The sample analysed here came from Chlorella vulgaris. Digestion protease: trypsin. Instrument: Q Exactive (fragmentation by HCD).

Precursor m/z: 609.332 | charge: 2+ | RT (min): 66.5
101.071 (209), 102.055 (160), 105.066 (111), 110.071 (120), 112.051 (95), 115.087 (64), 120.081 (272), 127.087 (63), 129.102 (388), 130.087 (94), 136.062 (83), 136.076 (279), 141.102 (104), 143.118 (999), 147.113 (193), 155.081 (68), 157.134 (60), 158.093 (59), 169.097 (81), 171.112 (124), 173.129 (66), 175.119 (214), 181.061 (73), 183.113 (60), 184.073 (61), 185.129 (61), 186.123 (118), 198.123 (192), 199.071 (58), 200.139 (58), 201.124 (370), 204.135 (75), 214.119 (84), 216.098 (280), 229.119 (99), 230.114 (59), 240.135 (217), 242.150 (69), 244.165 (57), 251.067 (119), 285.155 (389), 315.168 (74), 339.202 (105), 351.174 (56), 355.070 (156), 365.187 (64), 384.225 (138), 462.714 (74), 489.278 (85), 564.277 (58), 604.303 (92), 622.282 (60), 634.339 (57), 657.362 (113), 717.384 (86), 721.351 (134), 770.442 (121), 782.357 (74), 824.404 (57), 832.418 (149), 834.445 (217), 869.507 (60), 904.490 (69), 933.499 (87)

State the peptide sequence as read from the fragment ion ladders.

The 2+ precursor at m/z 609.332 corresponds to a neutral mass of 1216.649 Da.

Reading from the C-terminal end, the y series starts at water plus a proton (19.018):
y1 147.113: +128.095 = K
y3 365.187: +218.074 = a mass that would fit A + M(+15.99), or M + S
y5 622.282: +257.095 = a mass that would fit C(+57.02) + P, or E + Q
y6 721.351: +99.069 = V
y7 834.445: +113.094 = L/I
y8 933.499: +99.054 = V
MH+ minus the last y ion: 284.16 = a mass that would fit Q + R

The b ladder begins at 1.007 (a proton) and is read from the N-terminus:
b1 171.112: +170.105 = L/I with the terminal +57.02
b2 285.155: +114.043 = N
b3 384.225: +99.070 = V

These steps get as far as [Carbamidomethyl]-LNVLV[257.095 Da][218.074 Da]K, leaving the gaps open. Any L could be I.

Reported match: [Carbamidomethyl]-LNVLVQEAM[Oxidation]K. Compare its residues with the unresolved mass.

The gap of 257.095 is QE, calculated 257.101.
The gap of 218.074 is AM[Oxidation], calculated 218.073.
Its calculated mass is 1216.649 Da, and the precursor gives 1216.649.

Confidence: 0.90
Fragment matches: 147.11 [y1], 365.19 [y3], 622.28 [y5], 721.35 [y6], 834.45 [y7], 933.50 [y8], 171.11 [b1], 285.16 [b2], 384.23 [b3], 129.10 [y1-H2O], 130.09 [y1-NH3], 770.44 [y7-CH4SO], 869.51 [y8-CH4SO], 143.12 [a1], 101.07 [Q immonium], 102.06 [E immonium]